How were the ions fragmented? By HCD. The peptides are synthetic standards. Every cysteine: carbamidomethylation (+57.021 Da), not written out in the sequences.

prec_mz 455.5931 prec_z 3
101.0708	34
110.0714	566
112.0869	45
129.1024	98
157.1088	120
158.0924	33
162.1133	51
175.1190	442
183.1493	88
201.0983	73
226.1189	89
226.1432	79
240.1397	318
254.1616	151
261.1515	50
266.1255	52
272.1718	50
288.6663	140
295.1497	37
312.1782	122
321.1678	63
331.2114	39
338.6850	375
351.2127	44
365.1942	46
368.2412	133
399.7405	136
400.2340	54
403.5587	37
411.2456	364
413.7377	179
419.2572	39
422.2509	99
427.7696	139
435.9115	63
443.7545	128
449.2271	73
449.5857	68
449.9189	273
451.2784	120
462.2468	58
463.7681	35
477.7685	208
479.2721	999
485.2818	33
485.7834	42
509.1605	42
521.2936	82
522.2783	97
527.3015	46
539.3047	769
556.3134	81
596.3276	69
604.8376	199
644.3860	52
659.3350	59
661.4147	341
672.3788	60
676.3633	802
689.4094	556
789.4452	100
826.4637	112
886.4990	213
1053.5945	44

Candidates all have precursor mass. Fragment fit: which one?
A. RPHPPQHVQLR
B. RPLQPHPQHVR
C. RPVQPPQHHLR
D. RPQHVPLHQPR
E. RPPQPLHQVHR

Result: E, RPPQPLHQVHR. b and y ions matched to peaks: 4 for A, 9 for B, 4 for C, 6 for D and 22 for E.

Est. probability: 99%
Interpreted peaks: 175.1190 (y1); 312.1782 (y2); 411.2456 (y3); 539.3047 (y4); 676.3633 (y5); 338.6850 (y5(2+)); 789.4452 (y6); 886.4990 (y7); 443.7545 (y7(2+)); 556.3134 (y9(2+)); 604.8376 (y10(2+)); 403.5587 (y10(3+)); 254.1616 (b2); 351.2127 (b3); 479.2721 (b4); 240.1397 (b4(2+)); 288.6663 (b5(2+)); 689.4094 (b6); 826.4637 (b7); 413.7377 (b7(2+)); 477.7685 (b8(2+)); 1053.5945 (b9); 527.3015 (b9(2+)); 157.1088 (y1-H2O); 158.0924 (y1-NH3); 295.1497 (y2-NH3); 521.2936 (y4-H2O); 522.2783 (y4-NH3); 659.3350 (y5-NH3); 596.3276 (y10-NH3(2+)); 462.2468 (b4-NH3); 672.3788 (b6-NH3); 451.2784 (a4); 661.4147 (a6); 449.5857 (precursor-H2O(3+)); 449.9189 (precursor-NH3(3+)); 226.1189 (int PQ); 266.1255 (int HQ); 365.1942 (int HQV); 101.0708 (immonium Q); 110.0714 (immonium H); 112.0869 (immonium R-NH3)